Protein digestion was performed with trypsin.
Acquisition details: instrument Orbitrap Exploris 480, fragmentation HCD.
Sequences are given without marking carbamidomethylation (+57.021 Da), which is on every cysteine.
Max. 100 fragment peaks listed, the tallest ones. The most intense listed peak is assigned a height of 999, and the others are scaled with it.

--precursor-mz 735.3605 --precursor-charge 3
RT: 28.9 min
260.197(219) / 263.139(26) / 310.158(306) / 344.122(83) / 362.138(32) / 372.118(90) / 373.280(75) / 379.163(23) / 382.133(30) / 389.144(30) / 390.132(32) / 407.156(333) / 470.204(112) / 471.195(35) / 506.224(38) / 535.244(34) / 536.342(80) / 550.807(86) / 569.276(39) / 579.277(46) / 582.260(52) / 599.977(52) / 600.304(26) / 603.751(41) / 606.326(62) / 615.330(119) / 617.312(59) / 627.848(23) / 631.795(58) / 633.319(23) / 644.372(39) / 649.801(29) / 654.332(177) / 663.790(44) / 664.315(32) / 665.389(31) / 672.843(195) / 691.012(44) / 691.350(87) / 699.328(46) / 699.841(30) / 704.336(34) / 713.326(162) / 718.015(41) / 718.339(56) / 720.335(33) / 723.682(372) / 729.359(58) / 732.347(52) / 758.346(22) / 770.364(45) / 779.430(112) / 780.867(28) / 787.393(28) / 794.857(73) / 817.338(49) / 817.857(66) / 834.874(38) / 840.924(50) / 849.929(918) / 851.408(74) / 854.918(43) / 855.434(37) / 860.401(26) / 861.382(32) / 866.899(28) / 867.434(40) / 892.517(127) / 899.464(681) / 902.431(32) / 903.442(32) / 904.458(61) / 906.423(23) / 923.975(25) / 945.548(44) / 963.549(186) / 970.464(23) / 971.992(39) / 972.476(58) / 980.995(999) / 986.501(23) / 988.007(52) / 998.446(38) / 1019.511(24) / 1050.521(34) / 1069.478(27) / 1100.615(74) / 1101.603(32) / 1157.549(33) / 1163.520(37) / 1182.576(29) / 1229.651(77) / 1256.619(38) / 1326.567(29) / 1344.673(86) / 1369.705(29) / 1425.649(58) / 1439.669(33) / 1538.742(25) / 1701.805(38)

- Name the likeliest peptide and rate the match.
  DQYVK[Biotin]DEHALNEYLLK, 90%

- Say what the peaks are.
  980.995 -> y14 2+ | 849.929 -> y12 2+ | 899.464 -> y13 2+ | 407.156 -> b3 | 260.197 -> y2 | 672.843 -> y11 2+ | 963.549 -> y8 | 654.332 -> y14 3+ | 713.326 -> b10 2+ | 892.517 -> y7 | 615.330 -> y10 2+ | 779.430 -> y6 | 470.204 -> K[Biotin]D internal | 550.807 -> y9 2+ | 1344.673 -> y11 | 536.342 -> y4 | 1229.651 -> y10 | 373.280 -> y3 | 1100.615 -> y9 | 606.326 -> y10-H2O 2+ | 617.312 -> YVK[Biotin] internal | 972.476 -> y14-NH3 2+ | 1425.649 -> b10 | 729.359 -> parent-H2O 3+ | 599.977 -> y13 3+ | 840.924 -> y12-H2O 2+ | 945.548 -> y8-H2O | 569.276 -> VK[Biotin]D internal | 971.992 -> y14-H2O 2+ | 834.874 -> b12 2+ | 506.224 -> b4 | 390.132 -> b3-NH3 | 665.389 -> y5 | 382.133 -> DEH internal | 389.144 -> b3-H2O | 860.401 -> b5 | 263.139 -> YV internal | 379.163 -> a3